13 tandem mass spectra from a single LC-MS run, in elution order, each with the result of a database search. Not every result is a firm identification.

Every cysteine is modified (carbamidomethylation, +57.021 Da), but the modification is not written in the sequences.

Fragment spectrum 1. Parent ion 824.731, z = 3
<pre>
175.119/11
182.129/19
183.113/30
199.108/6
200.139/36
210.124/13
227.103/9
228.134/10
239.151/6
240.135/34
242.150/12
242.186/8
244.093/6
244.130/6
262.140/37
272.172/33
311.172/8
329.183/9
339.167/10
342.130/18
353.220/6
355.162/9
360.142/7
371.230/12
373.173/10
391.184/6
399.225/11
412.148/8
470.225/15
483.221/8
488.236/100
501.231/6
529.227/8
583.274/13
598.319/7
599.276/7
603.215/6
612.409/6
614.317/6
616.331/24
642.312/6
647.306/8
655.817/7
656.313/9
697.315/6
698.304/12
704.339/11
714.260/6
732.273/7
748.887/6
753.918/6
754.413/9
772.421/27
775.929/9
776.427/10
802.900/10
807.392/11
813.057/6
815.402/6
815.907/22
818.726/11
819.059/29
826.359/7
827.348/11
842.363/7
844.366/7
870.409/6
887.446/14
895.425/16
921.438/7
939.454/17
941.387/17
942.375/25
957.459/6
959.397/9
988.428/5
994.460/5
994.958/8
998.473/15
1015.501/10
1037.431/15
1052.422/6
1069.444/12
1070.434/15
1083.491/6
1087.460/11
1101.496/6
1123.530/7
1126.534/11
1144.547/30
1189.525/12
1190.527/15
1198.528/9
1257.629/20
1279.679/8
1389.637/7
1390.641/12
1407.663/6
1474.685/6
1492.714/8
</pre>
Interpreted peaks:
199.108  PE-CO internal
200.139  a2
210.124  b2-H2O
227.103  PE internal
228.134  b2
242.186  KI internal
244.093  DQ internal
244.130  y2-H2O
262.140  y2
329.183  a3
339.167  b3-H2O
342.130  PED internal
353.220  KIE-H2O internal
371.230  KIE internal
373.173  y3-H2O
391.184  y3
470.225  y4-H2O
488.236  y4
501.231  EDQK internal
583.274  b5-NH3
598.319  y5-H2O
599.276  b10-H2O++
616.331  y5
655.817  b11-H2O++
656.313  b11-NH3++
697.315  b6-H2O
698.304  b6-NH3
748.887  y13-NH3++
754.413  y7-H2O
772.421  y7
818.726  parent-H2O+++
819.059  parent-NH3+++
826.359  b7-H2O
827.348  b7-NH3
842.363  b14-NH3++
844.366  b7
887.446  y8
941.387  b8-H2O
942.375  b8-NH3
959.397  b8
994.460  y17++
994.958  y17++ iso1
998.473  y9-NH3
1015.501  y9
1069.444  b9-H2O
1070.434  b9-NH3
1087.460  b9
1126.534  y10-H2O
1144.547  y10
1198.528  b10-NH3
1257.629  y11
Likeliest peptide: QVEKN[+0.9840]DEDQKIEQDGVKPEDK (99%)
Modified residues: deamidation on N5 | Order not fixed by the main ion series: Q1-V2, E3-K4, N5-E7, G15-V16, D20-K21

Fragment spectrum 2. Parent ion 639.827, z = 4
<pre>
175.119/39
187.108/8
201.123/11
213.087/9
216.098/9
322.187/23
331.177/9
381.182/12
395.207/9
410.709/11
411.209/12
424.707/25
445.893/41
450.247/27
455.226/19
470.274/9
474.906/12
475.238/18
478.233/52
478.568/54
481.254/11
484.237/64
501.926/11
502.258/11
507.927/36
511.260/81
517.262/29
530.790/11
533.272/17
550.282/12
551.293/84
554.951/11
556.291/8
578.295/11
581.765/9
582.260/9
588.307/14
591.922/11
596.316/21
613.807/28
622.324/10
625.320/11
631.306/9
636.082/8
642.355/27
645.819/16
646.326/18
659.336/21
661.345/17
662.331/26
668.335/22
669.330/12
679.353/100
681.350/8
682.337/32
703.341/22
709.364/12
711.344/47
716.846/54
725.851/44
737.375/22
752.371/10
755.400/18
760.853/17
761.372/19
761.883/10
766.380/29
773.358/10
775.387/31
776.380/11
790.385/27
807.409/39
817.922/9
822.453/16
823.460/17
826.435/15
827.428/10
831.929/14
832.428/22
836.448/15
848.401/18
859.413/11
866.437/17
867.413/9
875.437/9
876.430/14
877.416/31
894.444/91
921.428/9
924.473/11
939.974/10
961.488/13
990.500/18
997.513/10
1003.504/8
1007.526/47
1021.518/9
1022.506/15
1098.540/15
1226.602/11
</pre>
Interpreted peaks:
175.119  y1
187.108  SV internal
201.123  LS internal
216.098  a2
322.187  y2
331.177  y5-H2O++
395.207  y6-H2O++
424.707  b7++
450.247  y3
455.226  b11+++
484.237  b12+++
517.262  b13+++
551.293  y4
554.951  b14+++
588.307  y10-H2O++
596.316  b5
613.807  b10++
661.345  y5-H2O
662.331  y5-NH3
669.330  b17+++
679.353  y5
682.337  b11++
711.344  b6
716.846  b12-H2O++
725.851  b12++
766.380  b13-H2O++
775.387  b13++
790.385  y6-NH3
807.409  y6
831.929  b14++
832.428  b14++ iso1
848.401  b7
866.437  b15-H2O++
875.437  b15++
876.430  y7-H2O
877.416  y7-NH3
894.444  y7
961.488  b8
990.500  y8-NH3
1003.504  b17++
1007.526  y8
1021.518  y17-H2O++
1098.540  b9
1226.602  b10
Likeliest peptide: DQRPVN[+0.9840]HLHQHSVLSQQTQFR (95%)
Modified residues: deamidation on N6 | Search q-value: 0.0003 | Order not fixed by the main ion series: D1-V5

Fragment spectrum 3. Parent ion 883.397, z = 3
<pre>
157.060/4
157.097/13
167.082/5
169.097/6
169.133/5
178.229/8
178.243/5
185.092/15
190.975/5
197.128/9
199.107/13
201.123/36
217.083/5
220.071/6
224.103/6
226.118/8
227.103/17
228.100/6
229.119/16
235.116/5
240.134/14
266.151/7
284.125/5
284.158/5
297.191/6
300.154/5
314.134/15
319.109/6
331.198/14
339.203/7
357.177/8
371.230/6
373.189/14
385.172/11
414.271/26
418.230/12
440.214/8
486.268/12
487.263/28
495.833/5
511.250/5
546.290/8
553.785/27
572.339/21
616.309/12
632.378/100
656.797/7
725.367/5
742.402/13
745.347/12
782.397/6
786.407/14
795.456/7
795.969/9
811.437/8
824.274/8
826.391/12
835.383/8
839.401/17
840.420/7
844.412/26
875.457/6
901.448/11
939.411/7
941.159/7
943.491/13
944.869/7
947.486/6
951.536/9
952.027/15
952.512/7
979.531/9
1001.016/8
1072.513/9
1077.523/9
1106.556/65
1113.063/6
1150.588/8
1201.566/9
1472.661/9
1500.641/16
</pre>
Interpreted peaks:
157.097  y3-H2O++
201.123  a2
229.119  b2
300.154  b3
331.198  y3
418.230  y4
546.290  y5
742.402  y7
811.437  y8-H3PO4
835.383  y15++
944.869  b17-H2O++
979.531  y10-H3PO4
Likeliest peptide: DIATEKPGS[+79.9663]PVKST[+79.9663]PAS[+79.9663]PVQSPSK (45%) or DIATEKPGS[+79.9663]PVKS[+79.9663]TPAS[+79.9663]PVQSPSK (25%) or DIAT[+79.9663]EKPGSPVKST[+79.9663]PAS[+79.9663]PVQSPSK (5%)

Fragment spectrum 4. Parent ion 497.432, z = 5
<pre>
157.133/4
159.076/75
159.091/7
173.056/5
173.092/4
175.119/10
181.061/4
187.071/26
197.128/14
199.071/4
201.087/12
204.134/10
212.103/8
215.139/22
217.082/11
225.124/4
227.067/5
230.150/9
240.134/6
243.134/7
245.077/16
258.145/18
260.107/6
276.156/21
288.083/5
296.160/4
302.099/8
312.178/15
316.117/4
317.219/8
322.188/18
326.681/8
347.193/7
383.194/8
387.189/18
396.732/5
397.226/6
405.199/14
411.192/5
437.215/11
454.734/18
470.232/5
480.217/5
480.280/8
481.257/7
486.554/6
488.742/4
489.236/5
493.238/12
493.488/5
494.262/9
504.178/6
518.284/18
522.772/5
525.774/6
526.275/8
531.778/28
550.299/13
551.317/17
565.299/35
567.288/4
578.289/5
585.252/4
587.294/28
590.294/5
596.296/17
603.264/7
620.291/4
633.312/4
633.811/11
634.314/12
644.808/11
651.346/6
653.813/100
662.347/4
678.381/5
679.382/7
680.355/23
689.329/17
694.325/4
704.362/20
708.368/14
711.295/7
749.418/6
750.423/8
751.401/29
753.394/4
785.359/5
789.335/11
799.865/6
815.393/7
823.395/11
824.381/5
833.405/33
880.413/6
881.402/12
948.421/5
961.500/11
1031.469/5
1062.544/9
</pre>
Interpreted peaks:
175.119  y1
260.107  b2
312.178  y2
504.178  b4
689.329  y11++
785.359  y6
948.421  y7
Likeliest peptide: MQEDIEMTKTQSIYDDKN[+0.9840]HR (60%)

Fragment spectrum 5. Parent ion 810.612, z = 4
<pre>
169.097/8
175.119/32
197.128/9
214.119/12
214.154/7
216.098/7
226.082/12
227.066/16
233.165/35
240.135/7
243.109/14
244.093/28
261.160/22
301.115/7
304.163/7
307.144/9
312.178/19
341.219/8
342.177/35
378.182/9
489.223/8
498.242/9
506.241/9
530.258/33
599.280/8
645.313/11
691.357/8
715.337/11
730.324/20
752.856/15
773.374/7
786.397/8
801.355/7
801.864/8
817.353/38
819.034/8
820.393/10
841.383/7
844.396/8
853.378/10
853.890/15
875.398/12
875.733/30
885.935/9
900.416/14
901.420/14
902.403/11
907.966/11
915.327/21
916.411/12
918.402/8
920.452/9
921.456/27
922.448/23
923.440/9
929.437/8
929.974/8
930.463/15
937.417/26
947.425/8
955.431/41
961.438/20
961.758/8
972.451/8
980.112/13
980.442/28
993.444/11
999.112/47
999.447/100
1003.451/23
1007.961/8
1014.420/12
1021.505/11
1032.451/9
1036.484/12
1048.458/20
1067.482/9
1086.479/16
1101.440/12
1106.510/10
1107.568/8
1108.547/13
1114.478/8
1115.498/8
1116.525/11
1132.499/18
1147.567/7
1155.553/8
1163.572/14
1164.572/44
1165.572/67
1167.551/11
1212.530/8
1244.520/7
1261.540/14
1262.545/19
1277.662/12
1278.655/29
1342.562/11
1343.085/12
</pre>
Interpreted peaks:
175.119  y1
216.098  a2
226.082  b2-H2O
227.066  b2-NH3
244.093  b2
301.115  b3
312.178  y2
378.182  y7-H2O++
498.242  y4
645.313  y5
773.374  y7
853.378  y14++
902.403  y8
918.402  y15-NH3++
955.431  y16++
1014.420  y9-NH3
1048.458  y18++
1261.540  b24++
Likeliest peptide: DQGGAGEGLSRNAN[+0.9840]GFPYREEEEGAFGEHR picked at isotope +2 (85%)
Modified residues: deamidation on N14 | Order not fixed by the main ion series: D1-Q2, G4-N12, A13-N14, G15-F16, P17-E22, G27-E28

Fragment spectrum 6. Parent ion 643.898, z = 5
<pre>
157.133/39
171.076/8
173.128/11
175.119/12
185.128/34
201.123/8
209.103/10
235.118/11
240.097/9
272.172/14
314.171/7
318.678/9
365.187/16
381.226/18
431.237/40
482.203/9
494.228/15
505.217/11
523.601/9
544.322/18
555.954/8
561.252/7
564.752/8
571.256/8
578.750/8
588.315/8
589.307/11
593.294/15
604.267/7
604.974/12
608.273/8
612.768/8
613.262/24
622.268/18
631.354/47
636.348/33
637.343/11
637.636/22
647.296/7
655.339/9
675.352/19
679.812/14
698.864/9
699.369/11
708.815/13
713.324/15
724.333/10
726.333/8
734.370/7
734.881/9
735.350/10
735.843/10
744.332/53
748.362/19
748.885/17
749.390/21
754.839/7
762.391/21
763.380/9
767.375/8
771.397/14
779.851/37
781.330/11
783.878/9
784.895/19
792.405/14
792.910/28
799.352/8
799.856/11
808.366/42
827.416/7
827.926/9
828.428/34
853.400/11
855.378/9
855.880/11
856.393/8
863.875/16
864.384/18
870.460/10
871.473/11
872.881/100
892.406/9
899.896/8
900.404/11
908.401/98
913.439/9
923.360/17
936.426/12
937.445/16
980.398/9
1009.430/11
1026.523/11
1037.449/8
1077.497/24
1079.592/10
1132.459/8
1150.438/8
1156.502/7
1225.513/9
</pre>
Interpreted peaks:
318.678  y6++
381.226  y3
505.217  b9++
578.750  b10++
613.262  b11-H2O++
622.268  b11++
636.348  y6
679.812  y13++
713.324  b13-H2O++
744.332  y14++
779.851  y15++
856.393  b16-NH3++
1009.430  b9
1077.497  y10
1156.502  b10
1225.513  b11-H2O
Likeliest peptide: TPSELHN[+0.9840]DNFSLSTIAEGSHPNDDPSAPHK (45%) or TPSELHNDN[+0.9840]FSLSTIAEGSHPNDDPSAPHK (40%)

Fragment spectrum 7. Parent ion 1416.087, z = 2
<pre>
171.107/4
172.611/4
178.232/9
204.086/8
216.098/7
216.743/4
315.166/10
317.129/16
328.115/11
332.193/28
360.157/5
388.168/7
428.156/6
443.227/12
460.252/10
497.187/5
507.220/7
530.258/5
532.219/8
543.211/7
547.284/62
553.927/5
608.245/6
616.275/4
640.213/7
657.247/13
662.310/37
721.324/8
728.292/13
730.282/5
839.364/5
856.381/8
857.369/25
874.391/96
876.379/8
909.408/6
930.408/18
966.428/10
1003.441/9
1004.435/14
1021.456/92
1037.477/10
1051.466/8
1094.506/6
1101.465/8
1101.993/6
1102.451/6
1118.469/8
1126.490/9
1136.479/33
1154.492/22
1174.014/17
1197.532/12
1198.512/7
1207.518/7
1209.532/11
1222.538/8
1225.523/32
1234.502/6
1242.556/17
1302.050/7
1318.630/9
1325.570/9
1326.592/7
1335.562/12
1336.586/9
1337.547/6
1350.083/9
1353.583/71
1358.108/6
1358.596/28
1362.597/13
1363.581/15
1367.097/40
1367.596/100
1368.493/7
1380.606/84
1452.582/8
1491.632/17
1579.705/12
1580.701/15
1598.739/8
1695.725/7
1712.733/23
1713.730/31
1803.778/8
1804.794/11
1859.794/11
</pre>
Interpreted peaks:
216.098  SQ internal
315.166  y3-NH3
317.129  b3
328.115  PDD internal
332.193  y3
360.157  PFD internal
388.168  b4
428.156  b5-NH3
443.227  y4-NH3
460.252  y4
530.258  y5-NH3
532.219  b6
547.284  y5
657.247  PDDSQN internal
662.310  y6
856.381  y8-H2O
857.369  y8-NH3
874.391  y8
930.408  b10-H3PO4
1004.435  y9-NH3
1021.456  y9
1051.466  y19-NH3++
1118.469  y10-H2O
1136.479  y10
1154.492  b12-H3PO4
1225.523  b13-H3PO4
1353.583  b14-H3PO4
1362.597  y12-H2O
1363.581  y12-NH3
1367.097  parent-H3PO4++
1367.596  parent-H3PO4++ iso1
1380.606  y12
1491.632  y13-NH3
1579.705  y14
1580.701  y14 iso1
1712.733  b17-H3PO4
1713.730  b17-H3PO4 iso1
1859.794  b18-H3PO4
Likeliest peptide: MGQAGST[+79.9663]ISN[+0.9840]SHAQPFDFPDDSQNAK (90%)
Modified residues: phosphorylation on T7 and deamidation on N10 | Order not fixed by the main ion series: M1-Q3, G5-S6, T7-H12, A13-Q14, P15-F16, P19-D20, N24-K26

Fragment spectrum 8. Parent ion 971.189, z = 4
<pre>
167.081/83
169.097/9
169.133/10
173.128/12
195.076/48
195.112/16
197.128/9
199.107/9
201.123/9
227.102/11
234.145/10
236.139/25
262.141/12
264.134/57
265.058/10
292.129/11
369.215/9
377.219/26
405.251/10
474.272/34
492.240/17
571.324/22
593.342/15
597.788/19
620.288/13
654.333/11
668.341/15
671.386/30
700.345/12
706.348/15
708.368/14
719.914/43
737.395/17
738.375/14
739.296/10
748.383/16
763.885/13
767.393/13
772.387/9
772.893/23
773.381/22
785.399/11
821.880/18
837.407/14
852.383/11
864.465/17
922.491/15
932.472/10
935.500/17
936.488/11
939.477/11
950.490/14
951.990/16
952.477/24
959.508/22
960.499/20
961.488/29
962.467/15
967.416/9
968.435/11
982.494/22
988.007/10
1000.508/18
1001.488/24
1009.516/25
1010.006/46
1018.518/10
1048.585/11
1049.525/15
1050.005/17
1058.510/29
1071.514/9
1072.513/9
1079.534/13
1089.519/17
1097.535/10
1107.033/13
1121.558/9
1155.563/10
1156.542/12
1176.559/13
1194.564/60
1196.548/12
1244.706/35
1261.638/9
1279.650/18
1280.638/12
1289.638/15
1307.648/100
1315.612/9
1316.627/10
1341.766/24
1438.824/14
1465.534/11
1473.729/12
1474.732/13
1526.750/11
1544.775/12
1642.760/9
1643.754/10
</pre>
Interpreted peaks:
262.141  y2
405.251  PPPL internal
593.342  b5
597.788  b10++
620.288  y5
654.333  b11++
708.368  b6
748.383  y6
772.893  y14-H3PO4++
821.880  y14++
837.407  b7
932.472  b8-H2O
950.490  b8
967.416  b25+++
982.494  y8
988.007  b18-H3PO4++
1058.510  y19-H3PO4++
1071.514  b19-H3PO4++
1079.534  b9
1107.033  y20-H3PO4++
1176.559  b10-H2O
1194.564  b10
1279.650  a11
1289.638  b11-H2O
1307.648  b11
1473.729  b13-H3PO4
1474.732  b13-H3PO4 iso1
1544.775  y14-H3PO4
1642.760  y14
1643.754  y14 iso1
Likeliest peptide: VKEVHDELEDLPS[+79.9663]PPPPLS[+79.9663]PPPTTS[+79.9663]PHKQTEDK (75%) or VKEVHDELEDLPS[+79.9663]PPPPLS[+79.9663]PPPT[+79.9663]TSPHKQTEDK (10%) or VKEVHDELEDLPS[+79.9663]PPPPLS[+79.9663]PPPTT[+79.9663]SPHKQTEDK (10%)

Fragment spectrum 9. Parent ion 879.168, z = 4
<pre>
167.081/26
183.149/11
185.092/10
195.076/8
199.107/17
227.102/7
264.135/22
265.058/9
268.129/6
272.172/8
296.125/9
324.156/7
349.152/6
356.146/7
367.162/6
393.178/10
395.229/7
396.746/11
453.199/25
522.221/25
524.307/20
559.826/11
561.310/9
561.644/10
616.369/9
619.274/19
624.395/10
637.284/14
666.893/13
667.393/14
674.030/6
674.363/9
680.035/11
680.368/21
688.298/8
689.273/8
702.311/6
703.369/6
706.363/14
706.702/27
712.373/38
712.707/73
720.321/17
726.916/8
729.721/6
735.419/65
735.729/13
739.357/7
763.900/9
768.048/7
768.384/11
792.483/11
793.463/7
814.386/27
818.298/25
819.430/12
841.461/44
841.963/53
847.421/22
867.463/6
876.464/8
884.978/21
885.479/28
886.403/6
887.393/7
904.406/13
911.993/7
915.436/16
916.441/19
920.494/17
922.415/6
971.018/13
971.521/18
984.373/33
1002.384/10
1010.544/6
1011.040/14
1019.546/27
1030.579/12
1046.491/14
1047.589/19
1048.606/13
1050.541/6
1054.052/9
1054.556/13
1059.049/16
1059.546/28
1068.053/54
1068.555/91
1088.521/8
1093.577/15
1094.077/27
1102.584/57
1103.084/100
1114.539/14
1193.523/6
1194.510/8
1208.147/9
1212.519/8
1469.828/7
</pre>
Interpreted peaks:
199.107  b2
268.129  b3-H2O
272.172  y2
324.156  PPE internal
356.146  PEE internal
395.229  PLPS internal
396.746  y7++
453.199  PPEE internal
524.307  y10++
559.826  y11++
561.310  y16+++
561.644  y16+++ iso1
616.369  y12++
624.395  y5
637.284  PSPPEE internal
666.893  y13++
667.393  y13++ iso1
720.321  b7-H2O
735.419  y14++
768.048  y22+++
768.384  y22+++ iso1
792.483  y7
841.461  y16++
841.963  y16++ iso1
876.464  y17-NH3++
884.978  y17++
885.479  y17++ iso1
904.406  b9-H3PO4
920.494  y18++
984.373  b9-H2O
1002.384  b9
1010.544  y20-H3PO4++
1011.040  y20-H3PO4++ iso1
1030.579  y10-NH3
1054.052  y21-H3PO4++
1054.556  y21-H3PO4++ iso1
1102.584  y22-H3PO4++
1103.084  y22-H3PO4++ iso1
1114.539  b11-H3PO4
1194.510  b11-H2O
1212.519  b11
1469.828  y14
Likeliest peptide: TPSPPEEPS[+79.9663]PLPSPT[+79.9663]ASPN[+0.9840]HTLAPASPAPVRPR (90%)
Modified residues: phosphorylation on S9, phosphorylation on T15 and deamidation on N19 | Order not fixed by the main ion series: T1-P2, S3-S9, P10-L11, P12-T15, P18-N19, P24-S26, P27-A28, P29-R31, P32-R33

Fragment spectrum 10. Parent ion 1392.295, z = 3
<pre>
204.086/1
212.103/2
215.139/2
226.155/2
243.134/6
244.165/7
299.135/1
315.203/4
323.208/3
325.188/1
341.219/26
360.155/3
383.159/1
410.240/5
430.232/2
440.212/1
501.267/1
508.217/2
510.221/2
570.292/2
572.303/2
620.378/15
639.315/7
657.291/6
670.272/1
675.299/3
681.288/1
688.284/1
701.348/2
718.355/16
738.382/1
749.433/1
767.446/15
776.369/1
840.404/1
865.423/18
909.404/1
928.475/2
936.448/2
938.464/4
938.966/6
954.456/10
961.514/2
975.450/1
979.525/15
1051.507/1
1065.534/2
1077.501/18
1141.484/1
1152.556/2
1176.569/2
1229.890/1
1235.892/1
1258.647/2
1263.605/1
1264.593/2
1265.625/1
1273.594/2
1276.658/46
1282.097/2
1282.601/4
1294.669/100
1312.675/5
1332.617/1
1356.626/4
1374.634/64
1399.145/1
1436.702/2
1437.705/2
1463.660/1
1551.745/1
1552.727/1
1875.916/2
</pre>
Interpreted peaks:
215.139  a2
226.155  y2-H2O
243.134  b2
244.165  y2
315.203  y3
430.232  y4
501.267  y5
572.303  y6
701.348  y7
776.369  y15++
840.404  y16++
928.475  y9
938.464  y18++
938.966  y18++ iso1
1065.534  y10
1152.556  y11
1273.594  y25-NH3++
1282.097  y25++
1282.601  b12-H3PO4
1332.617  y26++
1436.702  y14
1437.705  y14 iso1
1551.745  y15
1875.916  y18
Likeliest peptide: IELPNST[+79.9663]STEVEMTPSSEASEPVQN[+0.9840]GNLSHNIEAADAPK (70%) or IELPNST[+79.9663]STEVEMTPSSEASEPVQNGN[+0.9840]LSHNIEAADAPK (15%)

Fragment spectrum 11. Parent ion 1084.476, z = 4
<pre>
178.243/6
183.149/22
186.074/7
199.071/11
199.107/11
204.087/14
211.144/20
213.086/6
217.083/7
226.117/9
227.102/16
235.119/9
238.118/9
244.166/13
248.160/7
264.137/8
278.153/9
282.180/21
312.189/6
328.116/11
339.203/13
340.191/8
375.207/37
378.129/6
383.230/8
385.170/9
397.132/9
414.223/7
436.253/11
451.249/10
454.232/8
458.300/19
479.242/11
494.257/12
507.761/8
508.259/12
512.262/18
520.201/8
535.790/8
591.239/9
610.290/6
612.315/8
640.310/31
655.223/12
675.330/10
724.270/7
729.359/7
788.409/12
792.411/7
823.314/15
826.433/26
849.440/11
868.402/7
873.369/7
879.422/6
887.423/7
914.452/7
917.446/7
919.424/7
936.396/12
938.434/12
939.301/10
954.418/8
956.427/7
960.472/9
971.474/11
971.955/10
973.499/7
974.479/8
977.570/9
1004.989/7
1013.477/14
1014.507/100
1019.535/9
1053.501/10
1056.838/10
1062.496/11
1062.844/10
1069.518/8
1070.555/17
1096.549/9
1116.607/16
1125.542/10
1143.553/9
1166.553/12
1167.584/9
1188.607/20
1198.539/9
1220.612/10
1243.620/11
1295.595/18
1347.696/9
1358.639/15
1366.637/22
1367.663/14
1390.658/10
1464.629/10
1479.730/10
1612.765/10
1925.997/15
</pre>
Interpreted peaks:
278.153  y2
375.207  y3
385.170  b4-H3PO4
479.242  PPFH internal
494.257  y4-H2O
507.761  y8++
508.259  y8++ iso1
512.262  y4
640.310  PELYH internal
675.330  y5
788.409  y6
917.446  y7
939.301  b8-H3PO4
1014.507  y8
1125.542  y9-NH3
1243.620  y10
1358.639  y11
Likeliest peptide: VSS[+79.9663]EES[+79.9663]EEIPPFHPLHPFPSLSENEDTQPELYHPMK picked at isotope +1 (20%) or VS[+79.9663]SEES[+79.9663]EEIPPFHPLHPFPSLSENEDTQPELYHPMK picked at isotope +1 (20%) or VSS[+79.9663]EESEEIPPFHPLHPFPS[+79.9663]LSENEDTQPELYHPMK picked at isotope +1 (10%) or VS[+79.9663]SEESEEIPPFHPLHPFPS[+79.9663]LSENEDTQPELYHPMK picked at isotope +1 (10%)

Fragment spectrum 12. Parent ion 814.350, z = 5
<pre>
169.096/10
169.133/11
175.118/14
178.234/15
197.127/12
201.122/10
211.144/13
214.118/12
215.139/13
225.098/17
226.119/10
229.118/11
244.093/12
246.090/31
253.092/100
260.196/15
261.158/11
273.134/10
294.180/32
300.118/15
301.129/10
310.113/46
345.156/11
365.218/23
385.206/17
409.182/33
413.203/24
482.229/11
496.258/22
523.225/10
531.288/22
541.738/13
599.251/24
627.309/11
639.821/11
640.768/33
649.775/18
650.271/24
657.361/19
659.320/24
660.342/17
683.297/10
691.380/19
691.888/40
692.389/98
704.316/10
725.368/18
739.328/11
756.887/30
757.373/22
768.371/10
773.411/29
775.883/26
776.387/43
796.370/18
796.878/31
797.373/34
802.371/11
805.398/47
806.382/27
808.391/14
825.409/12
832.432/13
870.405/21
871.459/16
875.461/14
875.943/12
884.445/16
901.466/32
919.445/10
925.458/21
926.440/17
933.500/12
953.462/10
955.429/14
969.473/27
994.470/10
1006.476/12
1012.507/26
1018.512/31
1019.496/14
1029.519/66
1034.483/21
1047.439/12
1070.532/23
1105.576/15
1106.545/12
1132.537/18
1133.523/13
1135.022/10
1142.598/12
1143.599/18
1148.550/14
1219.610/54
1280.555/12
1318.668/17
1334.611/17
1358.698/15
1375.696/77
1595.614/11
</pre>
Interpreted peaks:
246.090  b2
260.196  y2
345.156  b3
657.361  y6
725.368  y13++
775.883  y14++
776.387  y14++ iso1
832.432  y15++
925.458  y17++
933.500  y8
1018.512  y19++
1375.696  y12-NH3
Likeliest peptide: MNVPET[+79.9663]MNEVLDMSDDEGEDAITGDTDKYLGPQDLK picked at isotope +2 (50%) or MNVPETMNEVLDMS[+79.9663]DDEGEDAITGDTDKYLGPQDLK picked at isotope +2 (20%) or MNVPET[+79.9663]MN[+0.9840]EVLDMSDDEGEDAITGDTDKYLGPQDLK picked at isotope +1 (15%)

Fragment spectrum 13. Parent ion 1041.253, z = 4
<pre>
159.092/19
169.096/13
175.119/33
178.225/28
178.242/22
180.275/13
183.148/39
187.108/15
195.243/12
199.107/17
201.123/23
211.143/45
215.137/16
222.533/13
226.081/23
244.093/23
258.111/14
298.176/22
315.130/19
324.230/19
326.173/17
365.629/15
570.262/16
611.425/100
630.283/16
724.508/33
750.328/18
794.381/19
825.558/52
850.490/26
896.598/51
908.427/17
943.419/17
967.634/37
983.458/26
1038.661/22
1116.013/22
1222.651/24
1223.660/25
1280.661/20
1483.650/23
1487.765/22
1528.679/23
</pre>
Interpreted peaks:
175.119  y1
187.108  a2
226.081  GGE-H2O internal
244.093  GGE internal
258.111  GEA internal
315.130  GGEA internal
324.230  PLL internal
611.425  y5
724.508  y6
825.558  y7
896.598  y8
967.634  y9
1038.661  y10
Likeliest peptide: DVGGEAFY[+79.9663]PLLEDDQSNLPHSNSNNELSAAATLPLIIR picked at isotope +1 (20%) or DVGGEAFYPLLEDDQS[+79.9663]NLPHSNSNNELSAAATLPLIIR picked at isotope +1 (10%) or DVGGEAFYPLLEDDQSNLPHSNS[+79.9663]NNELSAAATLPLIIR picked at isotope +1 (5%) or DVGGEAFYPLLEDDQSNLPHS[+79.9663]NSNNELSAAATLPLIIR picked at isotope +1 (5%)

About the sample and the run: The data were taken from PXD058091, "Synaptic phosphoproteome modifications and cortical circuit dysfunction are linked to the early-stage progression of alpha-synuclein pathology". Organism: Mus musculus. Recorded for this sample: strain: C57; material: sensorimotor cortex homogenate; treatment: alpha-synuclein preformed fibrils; time: 3 months post-injection; extract: phosphopeptide enrichment (PolyMAC). Enzyme: trypsin. Peptides were fragmented with HCD and the spectra were recorded on Orbitrap Fusion Lumos.